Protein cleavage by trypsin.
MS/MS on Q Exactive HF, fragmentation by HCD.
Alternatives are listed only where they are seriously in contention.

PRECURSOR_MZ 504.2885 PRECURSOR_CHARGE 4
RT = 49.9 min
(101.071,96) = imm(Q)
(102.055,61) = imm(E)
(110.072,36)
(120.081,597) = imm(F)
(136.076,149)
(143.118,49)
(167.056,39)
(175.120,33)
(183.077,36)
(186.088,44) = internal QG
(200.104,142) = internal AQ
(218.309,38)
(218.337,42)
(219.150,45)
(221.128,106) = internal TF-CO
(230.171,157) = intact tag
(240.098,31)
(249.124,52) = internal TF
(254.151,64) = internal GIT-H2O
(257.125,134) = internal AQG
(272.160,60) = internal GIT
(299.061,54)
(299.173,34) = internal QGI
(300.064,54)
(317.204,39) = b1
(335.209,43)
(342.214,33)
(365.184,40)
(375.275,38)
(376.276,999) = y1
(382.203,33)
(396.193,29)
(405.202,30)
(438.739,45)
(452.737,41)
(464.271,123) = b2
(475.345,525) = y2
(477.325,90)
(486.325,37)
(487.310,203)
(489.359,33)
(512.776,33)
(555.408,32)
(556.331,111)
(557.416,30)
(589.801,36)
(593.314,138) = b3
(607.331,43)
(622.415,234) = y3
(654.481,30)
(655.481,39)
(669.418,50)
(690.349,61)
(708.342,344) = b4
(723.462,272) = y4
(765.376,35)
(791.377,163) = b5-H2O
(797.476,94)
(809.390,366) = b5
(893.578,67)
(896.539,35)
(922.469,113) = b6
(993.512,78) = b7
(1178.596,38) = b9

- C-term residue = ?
  K, lysine.

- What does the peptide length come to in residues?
  14 residues long.

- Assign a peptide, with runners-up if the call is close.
  (tmt)-SFEDTIAQGITFVK(tmt) - 99%

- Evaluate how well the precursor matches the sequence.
  Calc. m/z 504.2870, error +3.0 ppm.

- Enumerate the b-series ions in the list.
  b1, b2, b3, b4, b5, b6, b7 and b9.

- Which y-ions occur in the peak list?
  y1, y2, y3 and y4.

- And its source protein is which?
  protein disulfide-isomerase (Txndc5, A0ABK0M279), residues 331 to 344.